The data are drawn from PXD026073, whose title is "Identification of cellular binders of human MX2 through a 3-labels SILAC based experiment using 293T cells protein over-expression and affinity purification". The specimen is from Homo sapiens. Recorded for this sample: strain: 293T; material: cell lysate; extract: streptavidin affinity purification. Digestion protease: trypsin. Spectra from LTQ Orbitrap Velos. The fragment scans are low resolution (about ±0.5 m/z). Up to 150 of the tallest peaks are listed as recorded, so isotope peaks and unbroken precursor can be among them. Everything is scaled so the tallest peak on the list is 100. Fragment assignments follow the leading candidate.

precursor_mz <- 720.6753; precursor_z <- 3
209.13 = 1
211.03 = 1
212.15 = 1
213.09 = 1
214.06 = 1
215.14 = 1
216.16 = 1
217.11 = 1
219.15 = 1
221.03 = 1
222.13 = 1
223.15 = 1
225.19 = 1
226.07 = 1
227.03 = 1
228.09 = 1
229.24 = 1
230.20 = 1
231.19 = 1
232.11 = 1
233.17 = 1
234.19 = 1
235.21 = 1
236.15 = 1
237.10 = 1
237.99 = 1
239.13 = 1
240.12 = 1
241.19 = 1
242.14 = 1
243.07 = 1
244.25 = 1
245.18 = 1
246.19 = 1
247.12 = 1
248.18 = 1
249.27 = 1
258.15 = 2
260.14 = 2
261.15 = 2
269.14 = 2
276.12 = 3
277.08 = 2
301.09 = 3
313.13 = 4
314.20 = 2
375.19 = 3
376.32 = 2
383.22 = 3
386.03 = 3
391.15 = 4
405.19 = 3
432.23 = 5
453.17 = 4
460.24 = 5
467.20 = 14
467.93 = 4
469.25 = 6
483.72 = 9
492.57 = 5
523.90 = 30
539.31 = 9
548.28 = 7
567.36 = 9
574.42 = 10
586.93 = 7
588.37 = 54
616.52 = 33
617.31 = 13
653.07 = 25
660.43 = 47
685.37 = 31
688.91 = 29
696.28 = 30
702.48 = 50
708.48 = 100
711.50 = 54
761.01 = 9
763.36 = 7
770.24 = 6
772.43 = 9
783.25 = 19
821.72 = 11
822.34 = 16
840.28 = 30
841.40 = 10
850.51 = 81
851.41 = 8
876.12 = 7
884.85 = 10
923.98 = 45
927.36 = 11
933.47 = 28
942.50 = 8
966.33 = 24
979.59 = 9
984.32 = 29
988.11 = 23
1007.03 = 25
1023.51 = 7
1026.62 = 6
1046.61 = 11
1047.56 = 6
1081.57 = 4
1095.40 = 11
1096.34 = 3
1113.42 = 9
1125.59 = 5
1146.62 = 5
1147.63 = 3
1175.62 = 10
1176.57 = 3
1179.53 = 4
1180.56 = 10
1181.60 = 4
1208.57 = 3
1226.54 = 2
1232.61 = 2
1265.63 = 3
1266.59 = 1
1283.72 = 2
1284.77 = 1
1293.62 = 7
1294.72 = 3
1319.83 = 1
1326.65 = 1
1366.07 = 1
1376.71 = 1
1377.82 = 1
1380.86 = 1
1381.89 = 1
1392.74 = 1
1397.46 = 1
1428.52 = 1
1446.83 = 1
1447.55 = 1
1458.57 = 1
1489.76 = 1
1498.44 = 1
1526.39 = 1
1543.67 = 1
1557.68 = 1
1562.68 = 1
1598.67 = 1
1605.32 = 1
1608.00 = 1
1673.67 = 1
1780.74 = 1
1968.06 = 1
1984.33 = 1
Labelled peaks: 783.25 is y6, 1175.62 is y10, 588.37 is y10++, 696.28 is y12++, 405.19 is b3, 984.32 is b8, 574.42 is b9++, 688.91 is b12++, 966.33 is b8-H2O, 933.47 is b16-H2O++ or y16-H2O++, 1176.57 is y10 isotope
Putative peptide: FQENSYNTYASAIHRTEK with an M+1 precursor
Match probability: 25%
Alternative assignments: none in contention